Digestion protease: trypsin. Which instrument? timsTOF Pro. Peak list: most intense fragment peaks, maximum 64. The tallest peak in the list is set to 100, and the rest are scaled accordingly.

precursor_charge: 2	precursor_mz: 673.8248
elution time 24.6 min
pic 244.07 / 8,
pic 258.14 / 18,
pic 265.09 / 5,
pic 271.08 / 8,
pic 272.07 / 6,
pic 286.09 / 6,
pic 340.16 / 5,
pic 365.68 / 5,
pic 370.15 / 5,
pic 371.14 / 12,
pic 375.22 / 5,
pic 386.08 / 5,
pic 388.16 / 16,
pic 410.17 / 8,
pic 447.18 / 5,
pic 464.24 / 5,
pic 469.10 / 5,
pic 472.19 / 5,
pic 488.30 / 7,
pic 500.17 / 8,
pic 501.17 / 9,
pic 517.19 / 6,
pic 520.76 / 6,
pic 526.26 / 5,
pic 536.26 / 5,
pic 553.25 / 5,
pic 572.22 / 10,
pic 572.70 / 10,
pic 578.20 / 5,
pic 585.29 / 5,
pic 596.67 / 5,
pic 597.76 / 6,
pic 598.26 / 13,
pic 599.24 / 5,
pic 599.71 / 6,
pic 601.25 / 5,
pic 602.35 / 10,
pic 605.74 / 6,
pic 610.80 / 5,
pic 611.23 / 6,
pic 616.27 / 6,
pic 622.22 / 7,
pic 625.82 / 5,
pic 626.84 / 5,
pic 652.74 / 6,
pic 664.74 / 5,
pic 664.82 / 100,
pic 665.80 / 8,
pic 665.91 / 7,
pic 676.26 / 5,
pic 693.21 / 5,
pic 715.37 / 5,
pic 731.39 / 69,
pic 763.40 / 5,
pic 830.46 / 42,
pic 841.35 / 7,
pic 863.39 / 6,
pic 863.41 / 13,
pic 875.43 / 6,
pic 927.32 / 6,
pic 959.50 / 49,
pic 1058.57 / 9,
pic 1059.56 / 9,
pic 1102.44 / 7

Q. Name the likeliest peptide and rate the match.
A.
  QC(cam)VEVENIVEK (0.99)

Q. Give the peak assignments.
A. precursor-H2O²⁺ (664.82) | y6 (731.39) | y8 (959.50) | y7 (830.46) | y2-H2O (258.14) | b3 (388.16) | b5-H2O (598.26) | b3-NH3 (371.14) | y5 (602.35) | y9 (1058.57) | b4-NH3 (500.17) | b7-H2O (841.35) | y4 (488.30) | b2-NH3 (272.07) | b5 (616.27) | y3 (375.22) | b5-NH3 (599.24) | b3-H2O (370.15)

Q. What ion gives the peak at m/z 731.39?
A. The peak at m/z 731.39 is the ion y6, which here means the last 6 residues (ENIVEK), charge 1+.